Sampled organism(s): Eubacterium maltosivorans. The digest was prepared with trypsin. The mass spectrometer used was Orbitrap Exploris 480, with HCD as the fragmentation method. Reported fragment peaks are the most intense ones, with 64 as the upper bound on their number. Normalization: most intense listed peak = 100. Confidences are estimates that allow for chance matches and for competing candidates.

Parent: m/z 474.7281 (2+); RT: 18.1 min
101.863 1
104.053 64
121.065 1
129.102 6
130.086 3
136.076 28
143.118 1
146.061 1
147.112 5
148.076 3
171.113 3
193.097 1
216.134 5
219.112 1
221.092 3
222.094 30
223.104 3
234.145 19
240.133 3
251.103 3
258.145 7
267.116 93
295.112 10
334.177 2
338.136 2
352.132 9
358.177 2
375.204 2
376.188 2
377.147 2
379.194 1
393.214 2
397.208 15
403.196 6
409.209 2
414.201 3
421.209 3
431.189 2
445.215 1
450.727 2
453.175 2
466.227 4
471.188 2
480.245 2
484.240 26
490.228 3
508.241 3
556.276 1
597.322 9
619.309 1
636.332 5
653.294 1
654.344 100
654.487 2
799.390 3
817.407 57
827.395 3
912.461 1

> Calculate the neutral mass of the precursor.
947.442 Da, obtained as 2 × (m/z − 1.00728).

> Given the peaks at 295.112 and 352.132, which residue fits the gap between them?
They sit 57.020 apart, and that matches glycine (G) (residue mass 57.021).

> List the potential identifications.
#1 MYGLSYSK (confidence 0.99)

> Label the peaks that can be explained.
104.053 [imm. M], 129.102 [y1-H2O], 130.086 [y1-NH3], 136.076 [imm. Y], 143.118 [internal GL-CO], 147.112 [y1], 171.113 [internal GL], 193.097 [internal YG-CO], 216.134 [y2-H2O], 221.092 [internal YG], 234.145 [y2], 240.133 [internal GLS-H2O], 251.103 [internal SY], 258.145 [internal GLS], 267.116 [a2], 295.112 [b2], 334.177 [internal YGL], 338.136 [internal SYS], 352.132 [b3], 379.194 [y3-H2O], 397.208 [y3], 409.209 [y7 2+], 421.209 [internal YGLS], 466.227 [y4-H2O], 484.240 [y4], 597.322 [y5], 636.332 [y6-H2O], 654.344 [y6], 799.390 [y7-H2O], 817.407 [y7]

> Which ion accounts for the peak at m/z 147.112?
m/z: 147.112 | Ion: y1 | Description: the last residue (K), charge 1+

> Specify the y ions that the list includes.
y1, y2, y3, y4, y5, y6 and y7.